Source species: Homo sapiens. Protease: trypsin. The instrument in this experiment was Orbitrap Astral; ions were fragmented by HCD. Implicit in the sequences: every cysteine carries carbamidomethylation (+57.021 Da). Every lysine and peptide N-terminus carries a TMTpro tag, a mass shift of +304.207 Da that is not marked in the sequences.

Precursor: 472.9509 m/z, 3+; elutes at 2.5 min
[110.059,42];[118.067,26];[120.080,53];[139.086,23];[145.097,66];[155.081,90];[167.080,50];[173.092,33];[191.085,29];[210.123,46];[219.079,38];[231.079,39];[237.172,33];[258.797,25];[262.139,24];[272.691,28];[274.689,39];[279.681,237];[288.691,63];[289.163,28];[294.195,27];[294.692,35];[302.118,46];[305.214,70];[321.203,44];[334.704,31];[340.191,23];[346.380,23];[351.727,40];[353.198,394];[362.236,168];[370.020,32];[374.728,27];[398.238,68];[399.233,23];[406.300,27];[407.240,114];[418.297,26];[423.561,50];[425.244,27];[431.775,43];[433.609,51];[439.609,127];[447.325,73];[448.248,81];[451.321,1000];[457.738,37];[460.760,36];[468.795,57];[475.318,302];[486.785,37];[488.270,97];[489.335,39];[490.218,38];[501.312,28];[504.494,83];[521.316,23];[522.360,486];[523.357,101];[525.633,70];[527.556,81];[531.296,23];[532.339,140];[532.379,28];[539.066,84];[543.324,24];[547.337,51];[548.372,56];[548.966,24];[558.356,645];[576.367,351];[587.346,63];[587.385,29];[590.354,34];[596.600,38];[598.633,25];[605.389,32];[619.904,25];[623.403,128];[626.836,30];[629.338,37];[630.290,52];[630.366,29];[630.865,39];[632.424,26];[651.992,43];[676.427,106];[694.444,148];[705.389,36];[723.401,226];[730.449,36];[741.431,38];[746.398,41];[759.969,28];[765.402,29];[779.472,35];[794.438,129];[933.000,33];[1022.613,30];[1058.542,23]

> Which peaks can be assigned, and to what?
451.32 is y1, 558.36 is b3-18, 522.36 is y2, 576.37 is b3, 475.32 is b2, 723.40 is b4, 362.24 is b1, 694.44 is y4, 794.44 is b5, 623.40 is y3, 676.43 is y4-18, 155.08 is internal-AT-18, 447.33 is a2, 305.21 is intact tag, 145.10 is internal-AT-28, 548.37 is a3, 219.08 is internal-M(ox)A, 705.39 is b4-18, 173.09 is internal-AT, 605.39 is y3-18, 191.09 is internal-M(ox)A-28

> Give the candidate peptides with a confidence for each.
GITM(ox)ATAK
Match probability: 0.99